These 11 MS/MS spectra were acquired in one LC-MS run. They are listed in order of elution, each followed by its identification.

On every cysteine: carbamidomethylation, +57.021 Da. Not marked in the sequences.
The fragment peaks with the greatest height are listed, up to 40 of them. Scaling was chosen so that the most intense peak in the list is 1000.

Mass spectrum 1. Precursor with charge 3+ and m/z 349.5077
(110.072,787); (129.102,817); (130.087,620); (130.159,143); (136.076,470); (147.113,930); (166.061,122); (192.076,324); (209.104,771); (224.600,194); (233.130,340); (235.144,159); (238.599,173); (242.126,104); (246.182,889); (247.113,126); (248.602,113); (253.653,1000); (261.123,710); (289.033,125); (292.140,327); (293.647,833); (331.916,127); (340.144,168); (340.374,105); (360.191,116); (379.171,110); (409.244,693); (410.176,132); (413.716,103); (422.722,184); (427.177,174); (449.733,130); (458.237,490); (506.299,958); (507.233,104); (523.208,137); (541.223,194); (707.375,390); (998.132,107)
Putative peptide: MAHSNPYVK, almost certain
Fragment ions: [(110.07, "Imm-H"), (129.10, "y1-H2O"), (130.09, "y1-NH3"), (136.08, "Imm-Y"), (147.11, "y1"), (209.10, "internal AH"), (233.13, "internal PY-CO"), (246.18, "y2"), (253.65, "y4^2"), (261.12, "internal PY"), (340.14, "b3"), (360.19, "internal PYV"), (409.24, "y3"), (410.18, "internal AHSN"), (413.72, "y7-H2O^2"), (422.72, "y7^2"), (427.18, "b4"), (458.24, "y8^2"), (506.30, "y4"), (523.21, "b5-H2O"), (541.22, "b5"), (707.38, "y6")]

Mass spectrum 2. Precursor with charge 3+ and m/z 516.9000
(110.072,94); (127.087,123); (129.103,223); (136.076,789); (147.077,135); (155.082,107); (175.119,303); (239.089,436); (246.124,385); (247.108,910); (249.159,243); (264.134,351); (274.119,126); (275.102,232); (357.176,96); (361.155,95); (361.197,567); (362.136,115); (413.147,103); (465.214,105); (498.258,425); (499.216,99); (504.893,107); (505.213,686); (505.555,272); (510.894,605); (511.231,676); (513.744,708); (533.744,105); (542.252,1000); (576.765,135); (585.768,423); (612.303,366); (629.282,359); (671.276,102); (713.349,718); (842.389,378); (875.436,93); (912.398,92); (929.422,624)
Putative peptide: QYSSGPSETNHWR, almost certain
Fragment ions: [(110.07, "Imm-H"), (127.09, "internal GP-CO"), (136.08, "Imm-Y"), (155.08, "internal GP"), (175.12, "y1"), (264.13, "a2"), (274.12, "b2-H2O"), (275.10, "b2-NH3"), (357.18, "y5^2"), (361.16, "b3-H2O"), (361.20, "y2"), (362.14, "b3-NH3"), (465.21, "y7^2"), (498.26, "y3"), (510.89, "parent-H2O^3"), (511.23, "parent-NH3^3"), (513.74, "y8^2"), (533.74, "y9-NH3^2"), (542.25, "y9^2"), (576.77, "y10-H2O^2"), (585.77, "y10^2"), (612.30, "y4"), (629.28, "y11^2"), (713.35, "y5"), (842.39, "y6"), (912.40, "y7-NH3"), (929.42, "y7")]

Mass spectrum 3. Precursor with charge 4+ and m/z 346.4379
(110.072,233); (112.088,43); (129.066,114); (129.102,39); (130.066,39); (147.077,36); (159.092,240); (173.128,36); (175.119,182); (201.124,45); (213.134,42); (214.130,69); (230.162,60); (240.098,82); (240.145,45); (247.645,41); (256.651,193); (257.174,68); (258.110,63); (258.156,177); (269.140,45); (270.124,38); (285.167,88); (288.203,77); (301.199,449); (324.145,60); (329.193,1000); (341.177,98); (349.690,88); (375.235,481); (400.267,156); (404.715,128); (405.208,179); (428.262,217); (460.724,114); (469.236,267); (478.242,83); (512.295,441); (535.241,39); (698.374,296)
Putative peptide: RTAVEQWHSLR, almost certain
Fragment ions: [(110.07, "Imm-H"), (112.09, "Imm-R-NH3"), (159.09, "Imm-W"), (173.13, "internal SL-CO"), (175.12, "y1"), (201.12, "internal SL"), (230.16, "a2"), (240.10, "internal EQ-H2O"), (240.15, "b2-H2O"), (247.65, "y4-H2O^2"), (256.65, "y4^2"), (258.11, "internal EQ"), (258.16, "b2"), (288.20, "y2"), (301.20, "a3"), (324.15, "internal WH"), (329.19, "b3"), (341.18, "y5-NH3^2"), (349.69, "y5^2"), (375.24, "y3"), (400.27, "a4"), (404.72, "y6-H2O^2"), (405.21, "y6-NH3^2"), (428.26, "b4"), (469.24, "y7-H2O^2"), (478.24, "y7^2"), (512.30, "y4"), (698.37, "y5")]

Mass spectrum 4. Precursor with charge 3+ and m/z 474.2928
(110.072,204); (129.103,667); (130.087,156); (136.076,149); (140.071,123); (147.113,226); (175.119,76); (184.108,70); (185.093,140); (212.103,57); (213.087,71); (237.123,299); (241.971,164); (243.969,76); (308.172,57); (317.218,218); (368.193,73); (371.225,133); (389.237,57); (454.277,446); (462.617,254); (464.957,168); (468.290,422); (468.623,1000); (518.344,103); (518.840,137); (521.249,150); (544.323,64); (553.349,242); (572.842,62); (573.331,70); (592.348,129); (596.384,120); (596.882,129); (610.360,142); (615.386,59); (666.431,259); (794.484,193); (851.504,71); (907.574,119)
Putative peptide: (+42.01)-PFVKIQLVHGLK, almost certain
Fragment ions: [(110.07, "Imm-H"), (129.10, "y1-H2O"), (130.09, "y1-NH3"), (140.07, "b1"), (147.11, "y1"), (308.17, "internal HGL"), (317.22, "y3"), (368.19, "b3-H2O"), (389.24, "y7-NH3^2"), (454.28, "y4"), (468.29, "parent-H2O^3"), (468.62, "parent-NH3^3"), (518.34, "y9^2"), (544.32, "b9-NH3^2"), (553.35, "y5"), (610.36, "b5-NH3"), (666.43, "y6"), (794.48, "y7"), (851.50, "b7-NH3"), (907.57, "y8")]

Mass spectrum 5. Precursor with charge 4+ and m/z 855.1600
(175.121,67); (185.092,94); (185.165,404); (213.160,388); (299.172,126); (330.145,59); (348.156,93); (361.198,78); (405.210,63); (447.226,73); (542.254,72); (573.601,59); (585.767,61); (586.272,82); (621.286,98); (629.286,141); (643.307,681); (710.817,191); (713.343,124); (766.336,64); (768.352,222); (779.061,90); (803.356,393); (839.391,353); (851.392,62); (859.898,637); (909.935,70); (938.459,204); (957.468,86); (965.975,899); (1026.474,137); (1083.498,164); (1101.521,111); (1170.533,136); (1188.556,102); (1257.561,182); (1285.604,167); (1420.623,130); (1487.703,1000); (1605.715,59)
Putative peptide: (+43.01)-GHNMKSSNDFIGRIVIGQYSSGPSETNHWR, highly likely
Fragment ions: [(175.12, "y1"), (185.09, "internal PS"), (185.17, "internal IV-CO"), (213.16, "internal IV"), (299.17, "internal IGQ"), (361.20, "y2"), (542.25, "y9^2"), (573.60, "y15^3"), (585.77, "y10^2"), (586.27, "y10^2 M+1"), (629.29, "y11^2"), (710.82, "y12^2"), (713.34, "y5"), (766.34, "y13-NH3^2"), (803.36, "y14^2"), (851.39, "y15-NH3^2"), (859.90, "y15^2"), (957.47, "y17-NH3^2"), (965.98, "y17^2"), (1026.47, "y8"), (1083.50, "y9"), (1170.53, "y10"), (1257.56, "y11"), (1420.62, "y12"), (1605.72, "y14")]

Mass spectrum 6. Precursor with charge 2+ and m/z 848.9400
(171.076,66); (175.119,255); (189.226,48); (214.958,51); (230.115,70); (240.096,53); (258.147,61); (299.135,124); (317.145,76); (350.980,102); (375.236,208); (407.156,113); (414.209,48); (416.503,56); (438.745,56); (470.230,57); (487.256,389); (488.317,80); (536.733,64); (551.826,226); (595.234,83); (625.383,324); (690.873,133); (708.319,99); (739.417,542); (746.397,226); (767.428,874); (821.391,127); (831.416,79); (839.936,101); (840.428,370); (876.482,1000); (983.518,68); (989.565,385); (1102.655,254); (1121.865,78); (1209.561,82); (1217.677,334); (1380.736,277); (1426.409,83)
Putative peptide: STQYDLLHNHLTVR, almost certain
Fragment ions: [(171.08, "b2-H2O"), (175.12, "y1"), (230.12, "internal TQ"), (299.14, "b3-H2O"), (317.15, "b3"), (375.24, "y3"), (407.16, "internal QYD"), (438.75, "y7^2"), (488.32, "y4"), (551.83, "y9^2"), (595.23, "b5"), (625.38, "y5"), (690.87, "y11^2"), (708.32, "b6"), (739.42, "y6"), (746.40, "y12-NH3^2"), (821.39, "b7"), (839.94, "parent-H2O^2"), (840.43, "parent-NH3^2"), (876.48, "y7"), (989.57, "y8"), (1102.66, "y9"), (1209.56, "b10"), (1217.68, "y10"), (1380.74, "y11")]

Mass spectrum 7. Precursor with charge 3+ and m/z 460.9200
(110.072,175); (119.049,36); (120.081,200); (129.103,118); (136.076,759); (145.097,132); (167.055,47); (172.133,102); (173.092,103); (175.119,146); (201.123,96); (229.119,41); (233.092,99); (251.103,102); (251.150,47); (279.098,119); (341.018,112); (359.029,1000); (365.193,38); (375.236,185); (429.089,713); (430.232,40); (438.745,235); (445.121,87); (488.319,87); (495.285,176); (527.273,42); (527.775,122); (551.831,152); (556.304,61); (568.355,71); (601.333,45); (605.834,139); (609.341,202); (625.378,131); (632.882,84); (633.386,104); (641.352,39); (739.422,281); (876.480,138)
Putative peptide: YDLLHNHLTVR, almost certain
Fragment ions: [(110.07, "Imm-H"), (136.08, "Imm-Y"), (175.12, "y1"), (201.12, "internal TV"), (229.12, "internal DL"), (251.10, "a2"), (251.15, "internal LH"), (279.10, "b2"), (365.19, "internal LHN"), (375.24, "y3"), (430.23, "y7-NH3^2"), (438.75, "y7^2"), (488.32, "y4"), (495.29, "y8^2"), (551.83, "y9^2"), (609.34, "y10^2"), (625.38, "y5"), (739.42, "y6"), (876.48, "y7")]

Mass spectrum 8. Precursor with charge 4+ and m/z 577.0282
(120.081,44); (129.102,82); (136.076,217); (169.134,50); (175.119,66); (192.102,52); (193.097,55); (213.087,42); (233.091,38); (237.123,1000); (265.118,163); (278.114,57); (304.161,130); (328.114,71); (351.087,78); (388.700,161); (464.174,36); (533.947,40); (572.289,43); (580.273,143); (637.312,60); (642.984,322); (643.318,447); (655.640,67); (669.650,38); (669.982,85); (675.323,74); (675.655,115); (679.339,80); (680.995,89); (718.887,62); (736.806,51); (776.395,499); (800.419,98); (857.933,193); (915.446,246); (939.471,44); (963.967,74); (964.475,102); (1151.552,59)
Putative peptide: TYNPDDYFRKFEPHLYSL, highly likely
Fragment ions: [(120.08, "Imm-F"), (136.08, "Imm-Y"), (213.09, "internal PD"), (237.12, "a2"), (265.12, "b2"), (278.11, "internal YN"), (328.11, "internal PDD"), (533.95, "y12^3"), (572.29, "y13^3"), (642.98, "y15^3"), (643.32, "y15^3 M+1"), (681.00, "y16^3"), (718.89, "y11^2"), (800.42, "y12^2"), (857.93, "y13^2"), (915.45, "y14^2"), (963.97, "y15^2"), (964.48, "y15^2 M+1")]

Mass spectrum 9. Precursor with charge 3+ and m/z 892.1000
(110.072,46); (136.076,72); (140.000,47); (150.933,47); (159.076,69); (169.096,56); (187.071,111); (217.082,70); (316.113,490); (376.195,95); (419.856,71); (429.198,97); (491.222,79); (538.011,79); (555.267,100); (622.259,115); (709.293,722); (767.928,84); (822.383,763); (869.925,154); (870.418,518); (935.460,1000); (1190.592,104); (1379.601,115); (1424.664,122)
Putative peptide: DAEISQIHQSVTDTNVILSMDNSR via the M+1 peak, highly likely
Fragment ions: [(110.07, "Imm-H"), (159.08, "a2"), (187.07, "b2"), (217.08, "internal TD"), (316.11, "b3"), (376.20, "y3"), (429.20, "b4"), (491.22, "y4"), (555.27, "b10^2"), (622.26, "y5"), (709.29, "y6"), (822.38, "y7"), (869.93, "b16^2"), (935.46, "y8"), (1190.59, "b11-H2O"), (1424.66, "b13")]

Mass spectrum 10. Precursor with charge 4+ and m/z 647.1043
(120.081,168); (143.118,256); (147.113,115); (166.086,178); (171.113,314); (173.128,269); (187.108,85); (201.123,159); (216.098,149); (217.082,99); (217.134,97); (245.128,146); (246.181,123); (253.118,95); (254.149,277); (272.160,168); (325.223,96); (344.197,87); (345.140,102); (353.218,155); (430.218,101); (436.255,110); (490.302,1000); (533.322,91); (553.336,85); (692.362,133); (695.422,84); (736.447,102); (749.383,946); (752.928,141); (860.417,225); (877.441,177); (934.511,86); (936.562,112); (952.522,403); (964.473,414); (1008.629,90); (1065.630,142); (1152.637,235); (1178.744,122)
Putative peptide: (+42.01)-VDVIRAKQLLQTDVSQGSDPFVK, highly likely
Fragment ions: [(120.08, "Imm-F"), (147.11, "y1"), (187.11, "internal VS"), (216.10, "internal SQ"), (217.08, "internal TD"), (217.13, "internal PF-CO"), (245.13, "internal PF"), (246.18, "y2"), (344.20, "internal PFV"), (345.14, "internal QTD"), (430.22, "y8-H2O^2"), (490.30, "y4"), (533.32, "b9^2"), (692.36, "y6"), (749.38, "y7"), (752.93, "b13-H2O^2"), (860.42, "y8-NH3"), (877.44, "y8"), (964.47, "y9")]

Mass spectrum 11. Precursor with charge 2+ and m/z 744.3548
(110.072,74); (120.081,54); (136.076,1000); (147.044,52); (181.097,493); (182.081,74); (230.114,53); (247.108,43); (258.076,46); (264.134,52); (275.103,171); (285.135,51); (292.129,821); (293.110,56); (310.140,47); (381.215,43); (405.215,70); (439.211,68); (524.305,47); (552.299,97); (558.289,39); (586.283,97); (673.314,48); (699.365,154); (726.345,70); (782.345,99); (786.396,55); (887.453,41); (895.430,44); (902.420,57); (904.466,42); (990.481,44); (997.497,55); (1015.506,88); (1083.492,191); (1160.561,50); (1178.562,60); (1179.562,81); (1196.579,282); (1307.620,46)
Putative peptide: YQLGMLHFSTQY, almost certain
Fragment ions: [(110.07, "Imm-H"), (120.08, "Imm-F"), (136.08, "Imm-Y"), (182.08, "y1"), (230.11, "internal TQ"), (264.13, "a2"), (275.10, "b2-NH3"), (285.14, "internal HF"), (292.13, "b2"), (293.11, "y2-NH3"), (310.14, "y2"), (405.22, "b3"), (439.21, "y7-H2O^2"), (782.35, "y6"), (895.43, "y7"), (990.48, "b8"), (1083.49, "y9"), (1160.56, "b10-H2O"), (1178.56, "b10"), (1179.56, "y10-NH3"), (1196.58, "y10"), (1307.62, "y11-NH3")]

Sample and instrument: Sample source (organism): Homo sapiens. These are HCD spectra.